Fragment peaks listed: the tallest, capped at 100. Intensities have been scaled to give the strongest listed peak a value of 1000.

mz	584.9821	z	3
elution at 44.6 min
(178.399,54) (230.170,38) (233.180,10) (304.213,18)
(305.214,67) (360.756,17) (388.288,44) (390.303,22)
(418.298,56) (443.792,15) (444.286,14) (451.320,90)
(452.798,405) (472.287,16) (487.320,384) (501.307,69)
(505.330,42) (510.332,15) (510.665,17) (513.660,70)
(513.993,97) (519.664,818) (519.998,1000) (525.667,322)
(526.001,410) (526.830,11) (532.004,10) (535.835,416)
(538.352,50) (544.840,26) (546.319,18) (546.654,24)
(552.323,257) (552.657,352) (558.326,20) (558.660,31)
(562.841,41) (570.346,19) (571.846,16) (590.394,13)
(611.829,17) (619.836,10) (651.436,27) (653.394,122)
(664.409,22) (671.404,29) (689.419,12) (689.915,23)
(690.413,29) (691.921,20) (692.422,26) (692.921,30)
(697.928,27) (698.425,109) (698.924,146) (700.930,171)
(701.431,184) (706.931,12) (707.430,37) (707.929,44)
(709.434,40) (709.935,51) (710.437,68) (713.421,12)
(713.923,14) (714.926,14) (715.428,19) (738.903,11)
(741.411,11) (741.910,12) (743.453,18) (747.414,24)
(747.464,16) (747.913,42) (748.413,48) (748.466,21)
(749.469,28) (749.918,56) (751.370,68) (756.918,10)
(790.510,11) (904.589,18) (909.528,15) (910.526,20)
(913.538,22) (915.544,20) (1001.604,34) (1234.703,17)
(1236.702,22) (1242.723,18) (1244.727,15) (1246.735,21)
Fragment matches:
451.320: y1+
304.213: y2++
360.756: y3++
904.589: y5+
452.798: y5++
418.298: b1+
590.394: y2-NH3+
790.510: y4-NH3+
443.792: y5-H2O++
444.286: y5-NH3++
535.835: y7-H3PO4++
487.320: b2-H3PO4+
751.370: b4-H3PO4+
390.303: a1+
552.323: prec-H3PO4+++
305.214: whole tag
552.657: prec-H3PO4+++ isotope
Putative peptide: [TMTpro]-LS[Phospho]PS[Phospho]PSLRK[TMTpro] (confidence 98%)
PTMs: a TMTpro tag on the N-terminus, phosphorylation on S2, phosphorylation on S4 and a TMTpro tag on K9; Molecular formula: C59[13C]14H129N15[15N]4O25P2; Calculated mass: 1751.9233 Da; Source protein: Zinc finger CCCH domain-containing protein 13 (ZC3H13, Q5T200); Protein positions: 206-214; Organism: Homo sapiens; Precursor neutral mass: 1751.924 Da; Order not shown by the fragments: S2-S4, P5-S6

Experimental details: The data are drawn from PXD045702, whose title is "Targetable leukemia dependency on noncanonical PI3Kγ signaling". Source organism: Homo sapiens. Sample conditions: extract: phosphopeptide enrichment (Fe-NTA). Proteolytic enzyme: trypsin. Fragmentation by HCD; spectra measured on Orbitrap Fusion Lumos.